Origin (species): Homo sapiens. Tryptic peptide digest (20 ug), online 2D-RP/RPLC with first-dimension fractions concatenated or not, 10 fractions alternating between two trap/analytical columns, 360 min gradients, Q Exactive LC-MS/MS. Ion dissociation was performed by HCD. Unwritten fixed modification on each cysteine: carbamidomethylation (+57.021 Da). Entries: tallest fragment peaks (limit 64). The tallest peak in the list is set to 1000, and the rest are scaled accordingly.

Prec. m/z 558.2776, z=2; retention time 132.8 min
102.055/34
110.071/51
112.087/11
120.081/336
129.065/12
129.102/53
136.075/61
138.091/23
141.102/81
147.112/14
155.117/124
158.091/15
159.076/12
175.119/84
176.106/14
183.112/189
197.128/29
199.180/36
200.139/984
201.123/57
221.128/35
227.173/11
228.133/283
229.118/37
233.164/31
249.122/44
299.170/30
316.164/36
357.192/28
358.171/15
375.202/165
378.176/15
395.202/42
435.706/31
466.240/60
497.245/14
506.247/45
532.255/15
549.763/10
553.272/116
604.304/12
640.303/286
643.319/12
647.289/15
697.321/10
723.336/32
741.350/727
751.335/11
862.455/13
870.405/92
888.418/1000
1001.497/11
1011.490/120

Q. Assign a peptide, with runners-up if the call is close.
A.
* NLFTSSAGYR, very high, 99%

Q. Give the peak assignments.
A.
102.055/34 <?>
110.071/51 <?>
112.087/11 <imm(R-NH3)>
120.081/336 <imm(F)>
129.065/12 <internal AG>
129.102/53 <?>
136.075/61 <imm(Y)>
138.091/23 <?>
141.102/81 <?>
147.112/14 <?>
155.117/124 <?>
158.091/15 <y1-NH3+>
159.076/12 <internal SA>
175.119/84 <y1+>
176.106/14 <?>
183.112/189 <?>
197.128/29 <?>
199.180/36 <?>
200.139/984 <a2+>
201.123/57 <?>
221.128/35 <internal FT-CO>
227.173/11 <?>
228.133/283 <b2+>
229.118/37 <?>
233.164/31 <?>
249.122/44 <internal FT>
299.170/30 <?>
316.164/36 <?>
357.192/28 <b3-H2O+>
358.171/15 <b3-NH3+>
375.202/165 <b3+>
378.176/15 <y3-NH3+>
395.202/42 <y3+>
435.706/31 <y8-H2O++>
466.240/60 <y4+>
497.245/14 <?>
506.247/45 <?>
532.255/15 <?>
549.763/10 <precursor-NH3++>
553.272/116 <y5+>
604.304/12 <?>
640.303/286 <y6+>
643.319/12 <?>
647.289/15 <?>
697.321/10 <?>
723.336/32 <y7-H2O+>
741.350/727 <y7+>
751.335/11 <?>
862.455/13 <?>
870.405/92 <y8-H2O+>
888.418/1000 <y8+>
1001.497/11 <y9+>
1011.490/120 <?>

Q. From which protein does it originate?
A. Collagen alpha-3(VI) chain (COL6A3, P12111), residues 535 to 544.

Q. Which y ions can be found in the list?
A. y1, y3, y4, y5, y6, y7, y8 and y9.

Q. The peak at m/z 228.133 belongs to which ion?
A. Ion b2+ is the peak at m/z 228.133: the first 2 residues (NL), charge 1+.

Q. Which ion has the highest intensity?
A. The signal at m/z 888.418 corresponds to y8+, namely the last 8 residues (FTSSAGYR), charge 1+.